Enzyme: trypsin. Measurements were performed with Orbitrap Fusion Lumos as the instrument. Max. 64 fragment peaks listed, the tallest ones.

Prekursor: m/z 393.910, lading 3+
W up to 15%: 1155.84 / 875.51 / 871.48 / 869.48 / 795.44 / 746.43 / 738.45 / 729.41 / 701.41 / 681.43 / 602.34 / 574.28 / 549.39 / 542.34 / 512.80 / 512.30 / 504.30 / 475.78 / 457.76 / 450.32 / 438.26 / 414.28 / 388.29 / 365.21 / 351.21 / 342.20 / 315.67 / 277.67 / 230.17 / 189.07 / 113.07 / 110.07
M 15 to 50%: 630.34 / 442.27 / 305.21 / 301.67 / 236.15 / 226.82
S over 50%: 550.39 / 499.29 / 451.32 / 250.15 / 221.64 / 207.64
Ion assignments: 451.32 = y(1) +K[TMTpro], 550.39 = y(2) +V, 681.43 = y(3) +M, 499.29 = b(4), 630.34 = b(5) +M, 729.41 = b(6) +V, 602.34 = a(5), 701.41 = a(6), 305.21 = whole tag
Plausible peptides:
#1 [Acetyl]-MVLLMVK[TMTpro] - 60%
#2 [Acetyl]-MVLLVMK[TMTpro] - 15%
Neutral mass: 1178.708 Da